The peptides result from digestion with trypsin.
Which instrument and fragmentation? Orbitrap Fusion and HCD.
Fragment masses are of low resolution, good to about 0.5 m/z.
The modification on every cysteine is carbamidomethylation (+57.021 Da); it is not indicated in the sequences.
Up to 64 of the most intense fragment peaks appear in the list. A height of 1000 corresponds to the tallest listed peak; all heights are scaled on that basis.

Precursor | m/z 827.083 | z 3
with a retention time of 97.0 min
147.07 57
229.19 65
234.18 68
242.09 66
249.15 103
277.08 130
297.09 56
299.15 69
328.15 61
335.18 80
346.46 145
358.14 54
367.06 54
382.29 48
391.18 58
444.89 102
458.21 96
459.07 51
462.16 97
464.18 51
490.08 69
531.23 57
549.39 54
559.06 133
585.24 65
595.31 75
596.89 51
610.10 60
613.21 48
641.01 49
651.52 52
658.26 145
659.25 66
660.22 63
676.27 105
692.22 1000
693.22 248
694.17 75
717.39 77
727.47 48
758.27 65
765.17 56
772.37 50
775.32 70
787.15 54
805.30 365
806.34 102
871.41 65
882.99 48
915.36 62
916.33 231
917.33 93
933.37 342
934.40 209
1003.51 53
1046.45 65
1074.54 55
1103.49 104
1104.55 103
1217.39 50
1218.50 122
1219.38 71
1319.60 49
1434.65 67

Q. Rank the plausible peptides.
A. FEGGVSVVLDASTNGIQLPMETSK
Assignment confidence: near certain

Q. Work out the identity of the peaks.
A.
- y1, 147.07
- y2, 234.18
- a2, 249.15
- b2, 277.08
- y3, 335.18
- y6²⁺, 346.46
- b4, 391.18
- b9²⁺, 444.89
- a5, 462.16
- y4, 464.18
- b5, 490.08
- y5, 595.31
- b7-H2O, 658.26
- b7-H2O isotope, 659.25
- b7, 676.27
- y6, 692.22
- y6 isotope, 693.22
- b15²⁺, 717.39
- b8, 775.32
- y7, 805.30
- y7 isotope, 806.34
- y8-H2O, 915.36
- y8-NH3, 916.33
- y8-NH3 isotope, 917.33
- y8, 933.37
- y8 isotope, 934.40
- b10, 1003.51
- y9, 1046.45
- b11, 1074.54
- y10, 1103.49

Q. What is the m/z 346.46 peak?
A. For m/z 346.46, the assignment is y6²⁺: the last 6 residues (PMETSK), charge 2+.

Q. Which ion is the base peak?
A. m/z 692.22 is due to y6, that is, the last 6 residues (PMETSK), charge 1+.

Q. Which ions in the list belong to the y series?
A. y1, y2, y3, y4, y5, y6, y7, y8, y9 and y10.